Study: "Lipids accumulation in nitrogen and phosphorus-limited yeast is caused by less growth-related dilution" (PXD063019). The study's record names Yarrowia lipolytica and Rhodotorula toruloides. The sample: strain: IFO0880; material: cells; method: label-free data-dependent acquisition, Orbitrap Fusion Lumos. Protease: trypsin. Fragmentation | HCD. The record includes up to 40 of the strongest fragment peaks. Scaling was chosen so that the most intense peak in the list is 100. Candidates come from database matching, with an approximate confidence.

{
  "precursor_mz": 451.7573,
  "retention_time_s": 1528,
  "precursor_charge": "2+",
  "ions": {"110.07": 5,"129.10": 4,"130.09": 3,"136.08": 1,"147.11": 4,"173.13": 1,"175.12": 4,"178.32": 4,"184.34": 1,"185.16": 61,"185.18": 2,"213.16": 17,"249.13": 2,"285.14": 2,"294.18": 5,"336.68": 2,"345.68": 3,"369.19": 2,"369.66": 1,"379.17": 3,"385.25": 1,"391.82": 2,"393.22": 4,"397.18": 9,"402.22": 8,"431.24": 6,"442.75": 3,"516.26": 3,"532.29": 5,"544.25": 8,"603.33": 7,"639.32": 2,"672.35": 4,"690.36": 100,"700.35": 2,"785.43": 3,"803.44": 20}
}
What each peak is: y1 at 147.11, y2 at 294.18, y3 at 431.24, y4 at 532.29, y5 at 603.33, y6 at 690.36, y6^2 at 345.68, y7 at 803.44, y7^2 at 402.22, b2 at 213.16, y1-H2O at 129.10, y1-NH3 at 130.09, y6-H2O at 672.35, y6-H2O^2 at 336.68, y7-H2O at 785.43, y7-H2O^2 at 393.22, a2 at 185.16, prec-H2O^2 at 442.75, internal HF at 285.14, internal SATH at 397.18, immonium H at 110.07
Proposed peptides:
* VLSATHFK (prob. 99%)
Modifications: none | Formula: C42H67N11O11 | Matched intensity: 87% | Cleavages seen: 7 of 7